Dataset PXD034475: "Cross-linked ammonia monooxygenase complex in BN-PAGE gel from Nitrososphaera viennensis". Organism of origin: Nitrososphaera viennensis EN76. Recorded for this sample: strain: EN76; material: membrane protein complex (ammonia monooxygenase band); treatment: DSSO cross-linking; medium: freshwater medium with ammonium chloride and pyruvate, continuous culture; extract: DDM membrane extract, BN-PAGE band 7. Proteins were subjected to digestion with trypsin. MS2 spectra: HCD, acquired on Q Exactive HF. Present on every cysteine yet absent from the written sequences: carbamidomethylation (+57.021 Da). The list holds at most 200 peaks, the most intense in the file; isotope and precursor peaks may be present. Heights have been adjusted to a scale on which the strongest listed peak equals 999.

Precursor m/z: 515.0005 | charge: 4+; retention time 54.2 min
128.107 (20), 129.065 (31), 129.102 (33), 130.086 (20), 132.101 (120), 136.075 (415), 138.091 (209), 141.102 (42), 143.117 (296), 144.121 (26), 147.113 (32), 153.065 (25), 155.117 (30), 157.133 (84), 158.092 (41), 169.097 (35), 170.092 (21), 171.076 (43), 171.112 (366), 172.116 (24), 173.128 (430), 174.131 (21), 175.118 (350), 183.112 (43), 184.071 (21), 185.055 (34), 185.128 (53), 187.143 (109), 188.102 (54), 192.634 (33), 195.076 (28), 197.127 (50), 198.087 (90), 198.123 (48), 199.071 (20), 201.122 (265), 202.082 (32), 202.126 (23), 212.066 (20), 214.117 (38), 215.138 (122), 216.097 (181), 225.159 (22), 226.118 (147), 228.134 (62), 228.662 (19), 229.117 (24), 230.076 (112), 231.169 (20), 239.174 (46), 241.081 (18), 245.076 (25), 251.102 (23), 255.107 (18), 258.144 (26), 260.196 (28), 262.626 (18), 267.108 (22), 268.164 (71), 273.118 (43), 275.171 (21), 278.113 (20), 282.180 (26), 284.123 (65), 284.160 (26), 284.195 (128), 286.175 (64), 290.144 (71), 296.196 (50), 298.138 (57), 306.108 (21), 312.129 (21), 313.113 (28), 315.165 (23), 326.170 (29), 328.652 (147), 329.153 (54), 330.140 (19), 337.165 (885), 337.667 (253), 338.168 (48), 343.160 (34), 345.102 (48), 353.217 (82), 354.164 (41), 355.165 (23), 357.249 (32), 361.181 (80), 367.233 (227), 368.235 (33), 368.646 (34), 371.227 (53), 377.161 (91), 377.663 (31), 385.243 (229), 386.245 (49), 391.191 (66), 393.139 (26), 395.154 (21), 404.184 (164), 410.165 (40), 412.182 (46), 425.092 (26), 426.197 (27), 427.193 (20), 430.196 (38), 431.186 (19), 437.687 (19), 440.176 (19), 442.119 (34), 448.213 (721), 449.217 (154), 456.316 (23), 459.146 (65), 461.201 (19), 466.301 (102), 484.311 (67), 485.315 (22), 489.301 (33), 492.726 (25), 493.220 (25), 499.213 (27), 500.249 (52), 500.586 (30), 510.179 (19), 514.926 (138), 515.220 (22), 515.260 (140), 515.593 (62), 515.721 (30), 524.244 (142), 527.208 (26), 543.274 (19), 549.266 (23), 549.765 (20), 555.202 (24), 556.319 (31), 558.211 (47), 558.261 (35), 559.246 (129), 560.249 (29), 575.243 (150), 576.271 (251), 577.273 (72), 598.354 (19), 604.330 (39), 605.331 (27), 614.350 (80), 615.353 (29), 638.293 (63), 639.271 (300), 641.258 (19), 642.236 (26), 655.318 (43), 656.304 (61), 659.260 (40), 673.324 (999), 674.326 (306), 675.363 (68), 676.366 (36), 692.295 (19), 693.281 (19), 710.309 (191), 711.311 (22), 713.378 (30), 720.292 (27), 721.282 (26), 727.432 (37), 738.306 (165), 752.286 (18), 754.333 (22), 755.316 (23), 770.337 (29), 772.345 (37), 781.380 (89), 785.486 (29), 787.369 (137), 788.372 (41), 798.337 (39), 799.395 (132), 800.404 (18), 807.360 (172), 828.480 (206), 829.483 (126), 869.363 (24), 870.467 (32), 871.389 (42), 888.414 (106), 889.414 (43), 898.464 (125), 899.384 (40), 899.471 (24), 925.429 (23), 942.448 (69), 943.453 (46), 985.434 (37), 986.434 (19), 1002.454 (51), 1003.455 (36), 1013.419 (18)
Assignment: VAITVNDNDLNTNPQGTDR - firm, 99%
Elemental formula: C83H137N27O34
Calculated monoisotopic mass: 2055.9821 Da
Precursor error: -4.5 ppm
Bonds covered: 16 of 18
Source protein: Uncharacterized protein (NVIE_016740, A0A060HS03)
Residues: 849-867
Order not fixed by the main ion series: V1-A2, N8-D9
Identified fragments: {"175.12": "y1", "290.14": "y2", "391.19": "y3", "448.21": "y4", "576.27": "y5", "673.32": "y6", "337.17": "y6++", "787.37": "y7", "888.41": "y8", "1002.45": "y9", "171.11": "b2", "284.20": "b3", "385.24": "b4", "484.31": "b5", "598.35": "b6", "713.38": "b7", "942.45": "b9", "158.09": "y1-NH3", "273.12": "y2-NH3", "431.19": "y4-NH3", "216.10": "y4-NH3++", "558.26": "y5-H2O", "559.25": "y5-NH3", "655.32": "y6-H2O", "328.65": "y6-NH3++", "770.34": "y7-NH3", "871.39": "y8-NH3", "985.43": "y9-NH3", "492.73": "y9-H2O++", "493.22": "y9-NH3++", "549.27": "y10-H2O++", "367.23": "b4-H2O", "466.30": "b5-H2O", "925.43": "b9-NH3", "143.12": "a2", "357.25": "a4", "456.32": "a5", "157.13": "internal-AI-CO", "173.13": "internal-TV-CO", "183.11": "internal-TV-H2O", "185.13": "internal-AI", "187.14": "internal-IT-CO", "197.13": "internal-IT-H2O", "198.12": "internal-PQ-CO", "201.12": "internal-TV", "202.08": "internal-ND-CO", "214.12": "internal-VN", "215.14": "internal-IT", "226.12": "internal-PQ", "228.13": "internal-LN", "229.12": "internal-DL", "230.08": "internal-ND", "268.16": "internal-AIT-H2O", "286.18": "internal-AIT", "312.13": "internal-NTN-H2O", "315.17": "internal-TVN", "330.14": "internal-NTN", "343.16": "internal-NDL", "345.10": "internal-DND", "427.19": "internal-NTNP", "459.15": "internal-NDND", "499.21": "internal-PQGTD", "144.12": "a2 isotope", "172.12": "b2 isotope", "174.13": "internal-TV-CO isotope", "202.13": "internal-TV isotope", "329.15": "y6-NH3++ isotope", "337.67": "y6++ isotope", "338.17": "y6++ 2nd isotope", "368.24": "b4-H2O isotope", "386.25": "b4 isotope", "449.22": "y4 isotope", "485.32": "b5 isotope", "549.77": "y10-H2O++ isotope", "560.25": "y5-NH3 isotope", "577.27": "y5 isotope", "674.33": "y6 isotope", "788.37": "y7 isotope", "889.41": "y8 isotope", "943.45": "b9 isotope", "986.43": "y9-NH3 isotope", "1003.46": "y9 isotope"}